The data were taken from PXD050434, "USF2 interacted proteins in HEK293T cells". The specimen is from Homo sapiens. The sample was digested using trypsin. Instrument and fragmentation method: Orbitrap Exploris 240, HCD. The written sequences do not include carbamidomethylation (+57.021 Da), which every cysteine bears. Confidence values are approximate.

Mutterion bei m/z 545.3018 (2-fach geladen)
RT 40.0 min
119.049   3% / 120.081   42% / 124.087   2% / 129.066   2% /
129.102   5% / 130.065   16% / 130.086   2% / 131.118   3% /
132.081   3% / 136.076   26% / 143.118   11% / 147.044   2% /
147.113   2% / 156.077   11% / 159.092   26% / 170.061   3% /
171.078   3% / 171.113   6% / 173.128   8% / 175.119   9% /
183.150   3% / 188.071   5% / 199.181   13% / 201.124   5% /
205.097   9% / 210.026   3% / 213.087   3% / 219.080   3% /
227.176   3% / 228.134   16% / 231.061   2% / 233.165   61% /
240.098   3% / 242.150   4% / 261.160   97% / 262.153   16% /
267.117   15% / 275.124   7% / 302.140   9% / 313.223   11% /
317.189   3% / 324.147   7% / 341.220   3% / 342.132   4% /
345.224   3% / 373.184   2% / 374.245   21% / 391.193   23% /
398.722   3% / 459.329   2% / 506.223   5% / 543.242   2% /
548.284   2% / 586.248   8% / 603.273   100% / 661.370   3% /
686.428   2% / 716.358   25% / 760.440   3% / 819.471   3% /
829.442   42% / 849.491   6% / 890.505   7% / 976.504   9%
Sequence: LFLIPDESR [99%]
Modified residues: none
Mass error: +2.2 ppm
Backbone bonds with an ion: 8 of 8
Organism: Homo sapiens
Observed mass: 1088.589 Da
Residues whose order the peaks leave open: none
Annotated peaks:
y(1) +R 175.119
y(2) +S 262.153
y(3) +E 391.193
y(4) +D 506.223
y(5) +P 603.273
y(5)^2 302.140
y(6) +I 716.358
y(7) +L 829.442
y(8) +F 976.504
b(2) +LF 261.160
b(3) +L 374.245
y(3)-H2O 373.184
y(5)-NH3 586.248
a(2) 233.165
internal LI-CO 199.181
internal PD 213.087
internal LI 227.176
internal PDE 342.132
immonium F 120.081